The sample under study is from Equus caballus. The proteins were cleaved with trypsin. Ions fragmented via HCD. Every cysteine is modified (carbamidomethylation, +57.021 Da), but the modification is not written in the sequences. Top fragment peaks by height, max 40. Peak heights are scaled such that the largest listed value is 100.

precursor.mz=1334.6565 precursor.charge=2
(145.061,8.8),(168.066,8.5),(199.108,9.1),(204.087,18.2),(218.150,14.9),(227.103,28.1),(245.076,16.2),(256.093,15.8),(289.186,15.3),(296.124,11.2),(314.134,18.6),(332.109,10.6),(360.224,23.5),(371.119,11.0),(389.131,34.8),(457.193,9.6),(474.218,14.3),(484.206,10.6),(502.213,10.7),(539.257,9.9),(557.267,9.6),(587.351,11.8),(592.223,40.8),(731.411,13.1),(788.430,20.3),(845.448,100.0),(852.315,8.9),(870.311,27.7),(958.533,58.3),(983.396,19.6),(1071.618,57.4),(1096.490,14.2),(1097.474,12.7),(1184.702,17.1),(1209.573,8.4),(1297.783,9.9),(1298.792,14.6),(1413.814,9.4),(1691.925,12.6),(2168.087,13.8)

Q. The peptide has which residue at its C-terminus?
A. K, lysine.

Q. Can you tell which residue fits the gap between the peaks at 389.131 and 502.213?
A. The gap comes to 113.082. The residue that fits is leucine or isoleucine (L/I), residue mass 113.084.

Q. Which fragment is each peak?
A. y11 = 845.448, y12 = 958.533, y13 = 1071.618, internal PESYD = 592.223, b4 = 389.131, internal PE = 227.103, y4 = 360.224, y10 = 788.430, internal PES = 314.134, y14 = 1184.702, internal ED = 245.076, b3-H2O = 256.093, y3 = 289.186, y2 = 218.150, y15 isotope = 1298.792, a5 = 474.218, y9 = 731.411, y7 = 587.351, internal PES-H2O = 296.124, b4-H2O = 371.119, b5 = 502.213, internal SED = 332.109, b5-H2O = 484.206, y15 = 1297.783, internal PE-CO = 199.108, b2 = 145.061

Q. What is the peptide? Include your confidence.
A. GSEDLPESYDYDLIIIGGGSGGLAAAK
Confidence in the match: 0.99

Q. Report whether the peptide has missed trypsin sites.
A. The peptide contains none.